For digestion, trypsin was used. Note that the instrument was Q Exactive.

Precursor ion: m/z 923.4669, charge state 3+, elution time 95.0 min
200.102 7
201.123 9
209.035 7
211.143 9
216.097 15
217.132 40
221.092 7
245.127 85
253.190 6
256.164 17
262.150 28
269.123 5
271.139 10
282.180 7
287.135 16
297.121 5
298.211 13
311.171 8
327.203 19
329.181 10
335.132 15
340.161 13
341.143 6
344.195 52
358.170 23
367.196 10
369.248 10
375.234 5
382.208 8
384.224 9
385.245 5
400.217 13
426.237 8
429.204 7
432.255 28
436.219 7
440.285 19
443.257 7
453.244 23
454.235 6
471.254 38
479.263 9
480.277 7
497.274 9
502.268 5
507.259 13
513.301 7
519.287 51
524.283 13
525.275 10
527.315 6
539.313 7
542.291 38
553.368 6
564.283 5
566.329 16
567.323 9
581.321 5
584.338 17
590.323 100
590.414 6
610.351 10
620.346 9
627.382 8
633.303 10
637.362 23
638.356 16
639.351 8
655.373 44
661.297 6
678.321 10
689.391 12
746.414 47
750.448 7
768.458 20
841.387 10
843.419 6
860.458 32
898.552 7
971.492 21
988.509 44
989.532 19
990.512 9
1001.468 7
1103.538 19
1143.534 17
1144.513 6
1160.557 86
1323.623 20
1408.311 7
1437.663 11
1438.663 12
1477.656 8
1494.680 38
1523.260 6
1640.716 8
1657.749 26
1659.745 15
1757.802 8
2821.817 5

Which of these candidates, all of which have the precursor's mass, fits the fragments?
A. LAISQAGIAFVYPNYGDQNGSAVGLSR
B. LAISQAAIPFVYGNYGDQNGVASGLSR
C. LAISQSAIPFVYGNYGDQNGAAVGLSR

LAISQAAIPFVYGNYGDQNGVASGLSR, candidate B.

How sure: very high, 99%
Explained peaks: 200.102 -> internal QA; 201.123 -> internal IS; 211.143 -> internal IP; 216.097 -> internal SQ; 217.132 -> internal PF-CO; 221.092 -> internal YG; 245.127 -> internal PF; 256.164 -> internal AAI; 262.150 -> y2; 269.123 -> internal SQA-H2O; 271.139 -> internal QAA; 282.180 -> internal AIP; 287.135 -> internal SQA; 298.211 -> b3; 311.171 -> internal ISQ-H2O; 329.181 -> internal ISQ; 335.132 -> internal YGN; 344.195 -> internal PFV; 358.170 -> internal SQAA; 375.234 -> y3; 384.224 -> internal QAAI; 385.245 -> b4; 400.217 -> internal AISQ; 432.255 -> y4; 507.259 -> internal PFVY; 513.301 -> b5; 519.287 -> y5; 564.283 -> internal PFVYG; 566.329 -> b6-H2O; 584.338 -> b6; 590.323 -> y6; 627.382 -> a7; 637.362 -> b7-H2O; 655.373 -> b7; 678.321 -> internal PFVYGN; 689.391 -> y7; 746.414 -> y8; 750.448 -> b8-H2O; 768.458 -> b8; 860.458 -> y9; 971.492 -> y10-NH3; 988.509 -> y10; 1103.538 -> y11; 1143.534 -> y12-NH3; 1160.557 -> y12; 1323.623 -> y13; 1437.663 -> y14; 1438.663 -> y14 iso1; 1477.656 -> y15-NH3; 1494.680 -> y15; 1640.716 -> y16-NH3; 1657.749 -> y16